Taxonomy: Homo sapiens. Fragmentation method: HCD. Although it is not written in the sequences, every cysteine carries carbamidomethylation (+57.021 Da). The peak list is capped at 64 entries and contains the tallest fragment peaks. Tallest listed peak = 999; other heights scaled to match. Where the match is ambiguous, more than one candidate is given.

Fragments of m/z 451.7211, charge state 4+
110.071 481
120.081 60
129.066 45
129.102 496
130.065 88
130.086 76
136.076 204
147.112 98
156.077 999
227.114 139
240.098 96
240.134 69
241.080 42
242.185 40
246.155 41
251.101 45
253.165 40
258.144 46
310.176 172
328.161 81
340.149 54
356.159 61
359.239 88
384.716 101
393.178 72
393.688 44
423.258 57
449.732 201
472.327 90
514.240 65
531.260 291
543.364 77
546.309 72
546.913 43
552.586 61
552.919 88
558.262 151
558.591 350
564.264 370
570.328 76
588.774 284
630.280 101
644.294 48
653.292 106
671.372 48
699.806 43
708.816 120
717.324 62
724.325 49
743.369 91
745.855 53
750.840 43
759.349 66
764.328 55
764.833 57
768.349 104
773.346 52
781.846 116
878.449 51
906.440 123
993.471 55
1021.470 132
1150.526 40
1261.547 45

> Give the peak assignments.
[(156.077, "y1"), (227.114, "y2"), (328.161, "y3"), (514.240, "y4"), (449.732, "y7^2"), (531.260, "y8^2"), (588.774, "y9^2"), (653.292, "y10^2"), (717.324, "y11^2"), (781.846, "y12^2"), (564.264, "y13^3"), (242.185, "b2"), (644.294, "y10-H2O^2"), (708.816, "y11-NH3^2"), (240.134, "KE-H2O internal"), (258.144, "KE internal"), (110.071, "Imm-H"), (136.076, "Imm-Y")]

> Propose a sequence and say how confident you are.
1. IKEQEDYIRDWTAH, 0.99